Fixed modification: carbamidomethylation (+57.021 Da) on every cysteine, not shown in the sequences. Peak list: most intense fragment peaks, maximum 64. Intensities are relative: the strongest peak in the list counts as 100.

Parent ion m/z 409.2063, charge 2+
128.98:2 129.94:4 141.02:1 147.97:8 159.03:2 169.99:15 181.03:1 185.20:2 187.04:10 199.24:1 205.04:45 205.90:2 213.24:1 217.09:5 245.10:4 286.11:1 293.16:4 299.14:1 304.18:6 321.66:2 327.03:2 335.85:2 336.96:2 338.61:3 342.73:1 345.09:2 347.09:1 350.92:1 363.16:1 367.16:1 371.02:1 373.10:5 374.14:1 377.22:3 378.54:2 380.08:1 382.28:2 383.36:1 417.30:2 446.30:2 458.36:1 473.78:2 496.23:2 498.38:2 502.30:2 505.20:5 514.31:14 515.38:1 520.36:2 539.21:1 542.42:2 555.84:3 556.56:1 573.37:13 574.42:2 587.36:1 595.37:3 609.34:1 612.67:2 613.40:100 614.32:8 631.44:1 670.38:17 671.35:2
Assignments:
m/z 147.97: y1+ +E
m/z 205.04: y2+ +G
m/z 304.18: y3+ +V
m/z 573.37: y5+ +RL
m/z 245.10: b2+ +DE
m/z 514.31: b4+ +RL
m/z 613.40: b5+ +V
m/z 670.38: b6+ +G
m/z 187.04: y2-H2O+
m/z 496.23: b4-H2O+
m/z 595.37: b5-H2O+
m/z 217.09: a2+
m/z 515.38: b4+ isotope
m/z 574.42: y5+ isotope
m/z 614.32: b5+ isotope
m/z 671.35: b6+ isotope
Possible sequences:
1) DERLVGE, 99%
Chemical formula: C33H56N10O14
Theoretical neutral mass: 816.3977 Da
Error: +0.4 ppm
Explained intensity: 70%
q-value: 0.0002
From protein: Endoplasmic reticulum chaperone BiP (bip1, P36604)
Measured neutral mass: 816.398 Da

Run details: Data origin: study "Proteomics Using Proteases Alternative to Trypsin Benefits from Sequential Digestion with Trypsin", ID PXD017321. Species of origin: Schizosaccharomyces pombe OY26. Sample details: strain: oy26; material: whole cell lysate; extract: in-gel digest with GluC. Protein digestion was performed with Glu-C. Instrument: LTQ Orbitrap Elite, CID. MS2 resolution: low (0.5 m/z tolerance).